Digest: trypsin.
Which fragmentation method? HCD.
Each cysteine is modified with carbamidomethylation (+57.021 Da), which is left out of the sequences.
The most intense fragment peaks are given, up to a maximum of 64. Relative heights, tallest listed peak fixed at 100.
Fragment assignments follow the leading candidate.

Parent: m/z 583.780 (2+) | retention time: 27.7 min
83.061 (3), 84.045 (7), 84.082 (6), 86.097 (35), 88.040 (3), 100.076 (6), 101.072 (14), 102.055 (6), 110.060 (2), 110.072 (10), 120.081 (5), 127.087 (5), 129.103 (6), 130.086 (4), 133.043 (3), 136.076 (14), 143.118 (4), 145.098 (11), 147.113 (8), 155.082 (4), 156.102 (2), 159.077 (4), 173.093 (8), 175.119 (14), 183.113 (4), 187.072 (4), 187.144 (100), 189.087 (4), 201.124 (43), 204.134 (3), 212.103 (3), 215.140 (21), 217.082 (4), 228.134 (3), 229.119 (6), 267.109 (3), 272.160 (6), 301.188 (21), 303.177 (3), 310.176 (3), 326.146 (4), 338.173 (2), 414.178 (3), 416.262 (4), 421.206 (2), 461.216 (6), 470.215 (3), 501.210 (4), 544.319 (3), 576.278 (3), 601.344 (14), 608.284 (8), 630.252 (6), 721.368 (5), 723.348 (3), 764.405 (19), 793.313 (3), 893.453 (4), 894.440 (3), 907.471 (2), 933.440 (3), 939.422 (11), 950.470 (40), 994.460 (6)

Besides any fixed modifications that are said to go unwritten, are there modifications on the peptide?
No modifications to list.

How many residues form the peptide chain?
11 residues long.

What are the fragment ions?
{"84.045": "Imm-E-H2O", "84.082": "Imm-K-NH3", "86.097": "Imm-L/I", "102.055": "Imm-E", "120.081": "Imm-F", "129.103": "y1-H2O+", "130.086": "y1-NH3+", "133.043": "Imm-C(cam)", "145.098": "a2+", "147.113": "y1+", "155.082": "b2-H2O+", "173.093": "b2+", "204.134": "y2+", "212.103": "b3-H2O+", "301.188": "y3+", "461.216": "y4+", "608.284": "y5+", "721.368": "y6+", "994.460": "y9+"}

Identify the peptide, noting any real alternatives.
ATGSEIFCPGK
Assignment confidence: high

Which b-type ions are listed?
b2.

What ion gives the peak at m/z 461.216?
For m/z 461.216, the assignment is y4+: the last 4 residues (CPGK), charge 1+.